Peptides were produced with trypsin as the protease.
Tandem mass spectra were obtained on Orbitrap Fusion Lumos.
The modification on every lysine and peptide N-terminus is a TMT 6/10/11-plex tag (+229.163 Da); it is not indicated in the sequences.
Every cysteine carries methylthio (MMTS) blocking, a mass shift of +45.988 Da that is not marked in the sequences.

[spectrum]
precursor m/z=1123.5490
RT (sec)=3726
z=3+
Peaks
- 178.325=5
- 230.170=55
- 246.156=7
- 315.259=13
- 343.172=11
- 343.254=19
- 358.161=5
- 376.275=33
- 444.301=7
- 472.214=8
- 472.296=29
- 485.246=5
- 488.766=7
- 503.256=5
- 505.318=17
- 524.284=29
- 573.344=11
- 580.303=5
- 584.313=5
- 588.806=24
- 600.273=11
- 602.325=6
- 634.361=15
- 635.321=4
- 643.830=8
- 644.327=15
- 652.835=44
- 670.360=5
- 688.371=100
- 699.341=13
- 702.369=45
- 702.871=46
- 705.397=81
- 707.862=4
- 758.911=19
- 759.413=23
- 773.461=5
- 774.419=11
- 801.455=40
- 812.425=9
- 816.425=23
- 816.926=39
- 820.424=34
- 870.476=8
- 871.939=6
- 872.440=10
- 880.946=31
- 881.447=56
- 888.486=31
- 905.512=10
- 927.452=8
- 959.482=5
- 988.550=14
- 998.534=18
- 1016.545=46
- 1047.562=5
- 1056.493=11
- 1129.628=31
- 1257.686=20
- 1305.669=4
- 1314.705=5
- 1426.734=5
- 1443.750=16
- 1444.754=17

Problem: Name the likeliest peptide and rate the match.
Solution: LETDLTQLQSEVEDACRDARN[Deamidated]AEEK
Assignment confidence: high

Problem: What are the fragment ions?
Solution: 230.170 (tag ion) | 315.259 (a1) | 343.172 (int. RDA) | 343.254 (b1) | 358.161 (int. EVE) | 376.275 (y1) | 444.301 (a2) | 472.214 (int. RN[Deamidated]AE) | 472.296 (b2) | 488.766 (y6²⁺) | 505.318 (y2) | 524.284 (y7²⁺) | 573.344 (b3) | 634.361 (y3) | 670.360 (b4-H2O) | 688.371 (b4) | 705.397 (y4) | 773.461 (a5) | 801.455 (b5) | 820.424 (y5) | 1047.562 (y7)

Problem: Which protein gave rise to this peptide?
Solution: Myosin-3 (Myh3, P13541), residues 1731 to 1755.

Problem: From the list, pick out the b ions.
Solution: b1, b2, b3, b4 and b5.

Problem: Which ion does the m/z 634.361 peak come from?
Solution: Peak m/z 634.361 -> y3: the last 3 residues (EEK), charge 1+.